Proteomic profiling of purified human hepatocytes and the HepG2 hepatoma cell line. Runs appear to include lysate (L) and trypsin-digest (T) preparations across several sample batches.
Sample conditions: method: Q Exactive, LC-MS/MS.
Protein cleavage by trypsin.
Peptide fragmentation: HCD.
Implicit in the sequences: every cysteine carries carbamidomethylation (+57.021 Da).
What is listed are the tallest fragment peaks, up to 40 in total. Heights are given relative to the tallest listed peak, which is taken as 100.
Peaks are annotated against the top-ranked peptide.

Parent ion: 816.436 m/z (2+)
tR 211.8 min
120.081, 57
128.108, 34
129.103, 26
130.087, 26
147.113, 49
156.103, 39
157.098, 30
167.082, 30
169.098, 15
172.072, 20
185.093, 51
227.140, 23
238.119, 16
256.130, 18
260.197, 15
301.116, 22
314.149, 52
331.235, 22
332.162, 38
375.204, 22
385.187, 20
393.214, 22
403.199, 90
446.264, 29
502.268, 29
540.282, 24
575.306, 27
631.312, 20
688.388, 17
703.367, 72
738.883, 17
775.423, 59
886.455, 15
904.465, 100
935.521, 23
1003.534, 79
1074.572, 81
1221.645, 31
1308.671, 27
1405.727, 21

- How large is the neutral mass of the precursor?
  1630.857 Da, from (m/z − 1.00728) × 2.

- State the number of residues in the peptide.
  15 residues in total.

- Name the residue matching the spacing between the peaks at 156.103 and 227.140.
  Between the peaks lies a gap of 71.037, matching alanine (A), for which the residue mass is 71.037.

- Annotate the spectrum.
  {"147.113": "y(1) +K", "260.197": "y(2) +L", "331.235": "y(3) +A", "446.264": "y(4) +D", "575.306": "y(5) +E", "688.388": "y(6) +I", "775.423": "y(7) +S", "904.465": "y(8) +E", "1003.534": "y(9) +V", "502.268": "y(9)++", "1074.572": "y(10) +A", "1221.645": "y(11) +F", "1308.671": "y(12) +S", "1405.727": "y(13) +P", "703.367": "y(13)++", "738.883": "y(14)++ +A", "156.103": "b(1) +(ac)-I", "227.140": "b(2) +A", "129.103": "y(1)-H2O", "130.087": "y(1)-NH3", "886.455": "y(8)-H2O", "393.214": "b(4)-H2O", "540.282": "b(5)-H2O", "128.108": "a(1)", "157.098": "internal PS-CO", "167.082": "internal PS-H2O", "169.098": "internal AP", "185.093": "internal PS", "238.119": "internal APS-H2O", "256.130": "internal APS", "314.149": "internal PSF-H2O", "332.162": "internal PSF", "403.199": "internal APSF", "631.312": "internal PSFAVE", "120.081": "immonium F"}

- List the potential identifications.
  1. (ac)-IAPSFAVESIEDALK - 99%

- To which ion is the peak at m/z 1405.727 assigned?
  For m/z 1405.727, the assignment is y(13): the last 13 residues (PSFAVESIEDALK), charge 1+.

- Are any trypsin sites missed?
  Count: 0.

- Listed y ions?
  y1, y2, y3, y4, y5, y6, y7, y8, y9, y10, y11, y12, y13 and y14.

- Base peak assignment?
  m/z 904.465 represents y(8), namely the last 8 residues (ESIEDALK), charge 1+.